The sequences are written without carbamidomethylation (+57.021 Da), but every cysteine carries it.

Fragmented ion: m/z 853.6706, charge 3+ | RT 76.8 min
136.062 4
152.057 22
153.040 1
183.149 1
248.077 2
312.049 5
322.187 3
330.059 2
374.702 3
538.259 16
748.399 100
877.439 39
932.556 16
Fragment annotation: 322.19 y2 +FR, 538.26 y4 +SE, 748.40 y6 +PI, 374.70 y6++, 877.44 y7 +E
Peptide: EPLS[Phospho]DEDEEDNDDVEPISEFR, toss-up, 60%

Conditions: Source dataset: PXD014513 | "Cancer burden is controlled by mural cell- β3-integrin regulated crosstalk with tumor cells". The biological material was derived from Mus musculus. Conditions of this sample: extract: TiO2 phosphopeptide enrichment. Proteolysis was carried out with trypsin. The instrument in this experiment was Q Exactive Plus.